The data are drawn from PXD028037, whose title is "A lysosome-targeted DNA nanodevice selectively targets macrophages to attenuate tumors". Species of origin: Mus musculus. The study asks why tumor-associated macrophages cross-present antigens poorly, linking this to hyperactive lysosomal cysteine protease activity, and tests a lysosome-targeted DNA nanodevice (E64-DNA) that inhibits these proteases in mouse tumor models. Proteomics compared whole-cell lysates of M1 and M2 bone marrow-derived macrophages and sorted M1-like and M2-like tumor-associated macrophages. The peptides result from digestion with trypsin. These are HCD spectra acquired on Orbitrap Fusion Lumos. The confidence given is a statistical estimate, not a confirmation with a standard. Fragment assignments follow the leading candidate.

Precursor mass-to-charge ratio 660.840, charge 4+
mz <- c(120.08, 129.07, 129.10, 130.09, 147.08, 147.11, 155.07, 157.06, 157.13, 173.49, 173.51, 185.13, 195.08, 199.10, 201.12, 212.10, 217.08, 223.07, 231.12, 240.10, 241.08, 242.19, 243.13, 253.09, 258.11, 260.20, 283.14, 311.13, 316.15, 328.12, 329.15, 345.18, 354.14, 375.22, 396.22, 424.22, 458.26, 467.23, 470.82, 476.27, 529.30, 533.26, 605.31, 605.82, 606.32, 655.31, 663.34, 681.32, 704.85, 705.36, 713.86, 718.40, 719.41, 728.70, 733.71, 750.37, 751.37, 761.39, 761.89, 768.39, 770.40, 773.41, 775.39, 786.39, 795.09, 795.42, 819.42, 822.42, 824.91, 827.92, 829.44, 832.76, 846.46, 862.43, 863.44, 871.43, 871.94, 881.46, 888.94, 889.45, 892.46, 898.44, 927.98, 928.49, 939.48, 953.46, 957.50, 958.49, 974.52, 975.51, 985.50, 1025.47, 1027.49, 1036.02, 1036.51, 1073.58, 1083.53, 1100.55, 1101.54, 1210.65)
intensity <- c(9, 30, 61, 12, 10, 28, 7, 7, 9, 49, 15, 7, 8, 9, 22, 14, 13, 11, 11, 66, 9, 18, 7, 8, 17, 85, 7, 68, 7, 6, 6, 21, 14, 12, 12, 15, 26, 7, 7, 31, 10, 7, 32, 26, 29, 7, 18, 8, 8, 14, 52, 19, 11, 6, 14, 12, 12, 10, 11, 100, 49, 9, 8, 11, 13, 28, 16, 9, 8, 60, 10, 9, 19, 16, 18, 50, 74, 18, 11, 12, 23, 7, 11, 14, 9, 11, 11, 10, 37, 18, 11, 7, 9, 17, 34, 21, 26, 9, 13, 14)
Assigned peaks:
mz,ion
147.11,y1
260.20,y2
375.22,y3
476.27,y4
605.31,y5
718.40,y6
846.46,y7
974.52,y8
1073.58,y9
1210.65,y10
605.82,y10²⁺
663.34,y11²⁺
713.86,y12²⁺
770.40,y13²⁺
827.92,y14²⁺
871.43,y15²⁺
927.98,y16²⁺
985.50,y17²⁺
1036.02,y18²⁺
733.71,y19³⁺
795.09,y21³⁺
258.11,b2
329.15,b3
786.39,b7
1101.54,b10
129.10,y1-H2O
130.09,y1-NH3
242.19,y2-H2O
458.26,y4-H2O
829.44,y7-NH3
957.50,y8-NH3
704.85,y12-H2O²⁺
705.36,y12-NH3²⁺
761.39,y13-H2O²⁺
761.89,y13-NH3²⁺
862.43,y15-H2O²⁺
1027.49,y18-NH3²⁺
240.10,b2-H2O
241.08,b2-NH3
311.13,b3-H2O
424.22,b4-H2O
768.39,b7-H2O
881.46,b8-H2O
1083.53,b10-H2O
775.39,b14-H2O²⁺
824.91,b15-H2O²⁺
888.94,b16-H2O²⁺
953.46,b17-NH3²⁺
157.13,internal AL-CO
185.13,internal AL
201.12,internal LS
217.08,internal TD
243.13,internal LE
253.09,internal DH
316.15,internal DLS
345.18,internal KTD
354.14,internal TDH
467.23,internal LTDH
606.32,y10²⁺ iso1
795.42,y21³⁺ iso1
871.94,y15²⁺ iso1
928.49,y16²⁺ iso1
1036.51,y18²⁺ iso1
Peptide matches:
  EQALKTDLSDLTDHVQQLETDLK (99%)
Elemental formula: C112H186N30O43 | Calculated mass: 2639.3290 Da | Intensity explained: 77% | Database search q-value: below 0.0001